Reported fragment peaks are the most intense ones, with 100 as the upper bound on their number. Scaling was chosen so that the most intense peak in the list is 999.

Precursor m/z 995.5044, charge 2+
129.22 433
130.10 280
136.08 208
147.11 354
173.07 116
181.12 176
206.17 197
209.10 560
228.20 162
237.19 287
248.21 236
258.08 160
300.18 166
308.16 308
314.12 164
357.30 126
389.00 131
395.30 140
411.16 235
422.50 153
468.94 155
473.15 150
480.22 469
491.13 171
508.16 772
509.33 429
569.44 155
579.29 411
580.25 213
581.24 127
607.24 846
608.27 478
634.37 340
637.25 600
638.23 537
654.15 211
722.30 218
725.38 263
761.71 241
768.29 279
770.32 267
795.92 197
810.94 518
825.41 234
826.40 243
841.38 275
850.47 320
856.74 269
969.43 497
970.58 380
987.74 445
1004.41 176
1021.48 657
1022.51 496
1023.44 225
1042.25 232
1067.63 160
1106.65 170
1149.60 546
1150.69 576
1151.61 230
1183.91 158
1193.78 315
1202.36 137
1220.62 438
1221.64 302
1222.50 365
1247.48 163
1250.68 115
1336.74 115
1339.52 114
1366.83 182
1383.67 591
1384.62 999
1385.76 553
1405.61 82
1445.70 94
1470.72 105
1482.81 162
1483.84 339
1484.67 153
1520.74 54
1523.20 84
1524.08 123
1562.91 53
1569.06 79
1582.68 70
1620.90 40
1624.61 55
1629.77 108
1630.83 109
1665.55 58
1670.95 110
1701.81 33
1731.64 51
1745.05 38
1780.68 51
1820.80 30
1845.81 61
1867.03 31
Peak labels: 147.11 (y1), 248.21 (y2), 411.16 (y3), 637.25 (y5), 825.41 (y7), 1021.48 (y9), 1149.60 (y11), 1220.62 (y12), 1383.67 (y13), 1482.81 (y14), 300.18 (b2), 508.16 (b4), 607.24 (b5), 770.32 (b6), 841.38 (b7), 969.43 (b9), 1004.41 (y9-NH3), 480.22 (a4), 579.29 (a5), 136.08 (Imm-Y), 970.58 (b9 isotope), 1022.51 (y9 isotope), 1221.64 (y12 isotope)
Hits:
1. LWAHVYAGAPVTSPEYTK: 99%
Elemental formula: C94H136N22O26; Monoisotopic mass: 1988.9996 Da; Error: -2.7 ppm; Intensity explained: 37%; Order not shown by the fragments: L1-W2, A3-H4, G8-A9, P10-V11, T12-S13, P14-E15

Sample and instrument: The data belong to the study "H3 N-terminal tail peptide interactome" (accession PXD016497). Taxon: Xenopus laevis. Conditions of this sample: material: egg extract; extract: biotinylated H3.3 N-terminal tail peptide pull-down, streptavidin beads. Cleavage enzyme: trypsin. Instrument: Orbitrap Fusion; fragmentation: HCD. The fragment scans are low resolution (about ±0.5 m/z).